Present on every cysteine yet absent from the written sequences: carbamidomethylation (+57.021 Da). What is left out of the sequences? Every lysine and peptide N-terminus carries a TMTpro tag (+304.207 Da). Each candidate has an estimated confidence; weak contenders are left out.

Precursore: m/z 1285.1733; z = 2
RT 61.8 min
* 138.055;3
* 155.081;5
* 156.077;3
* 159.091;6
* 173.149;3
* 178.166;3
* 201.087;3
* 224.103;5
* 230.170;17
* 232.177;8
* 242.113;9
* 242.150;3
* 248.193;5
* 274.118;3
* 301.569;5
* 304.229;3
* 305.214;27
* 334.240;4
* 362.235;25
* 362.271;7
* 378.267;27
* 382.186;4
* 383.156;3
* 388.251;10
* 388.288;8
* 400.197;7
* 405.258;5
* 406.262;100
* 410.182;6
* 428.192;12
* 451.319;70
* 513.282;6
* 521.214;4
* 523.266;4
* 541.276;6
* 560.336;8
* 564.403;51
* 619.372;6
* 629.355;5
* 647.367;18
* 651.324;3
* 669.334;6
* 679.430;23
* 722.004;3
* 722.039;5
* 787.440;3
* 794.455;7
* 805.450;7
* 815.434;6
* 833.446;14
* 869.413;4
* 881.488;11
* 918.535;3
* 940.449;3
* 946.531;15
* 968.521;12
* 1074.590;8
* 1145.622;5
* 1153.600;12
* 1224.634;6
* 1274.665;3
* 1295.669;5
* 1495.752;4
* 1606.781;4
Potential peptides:
* TPGSWLQAEAAGQSSDDIK, firm
Modifications: only the fixed ones
Error: +0.1 ppm
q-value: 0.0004
Taxon: Rattus norvegicus
Precursor neutral mass: 2568.332 Da
Explained peaks: 451.319 -> y1, 564.403 -> y2, 679.430 -> y3, 794.455 -> y4, 881.488 -> y5, 968.521 -> y6, 1153.600 -> y8, 1224.634 -> y9, 1295.669 -> y10, 1495.752 -> y12, 406.262 -> b1, 560.336 -> b3, 647.367 -> b4, 833.446 -> b5, 946.531 -> b6, 1074.590 -> b7, 1145.622 -> b8, 1274.665 -> b9, 1606.781 -> y13-NH3, 629.355 -> b4-H2O, 815.434 -> b5-H2O, 378.267 -> a1, 619.372 -> a4, 805.450 -> a5, 918.535 -> a6, 155.081 -> int(PG), 201.087 -> int(AE), 224.103 -> int(PGS-H2O), 242.113 -> int(PGS), 242.150 -> int(LQ), 274.118 -> int(SW), 428.192 -> int(PGSW), 541.276 -> int(PGSWL), 669.334 -> int(PGSWLQ), 159.091 -> immonium W, 305.214 -> tag ion

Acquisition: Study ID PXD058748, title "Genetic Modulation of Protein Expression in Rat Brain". The sample analysed here came from Rattus norvegicus. Sample details: material: whole brain. Proteolytic enzyme: trypsin. Recorded with HCD fragmentation (instrument: Orbitrap Fusion).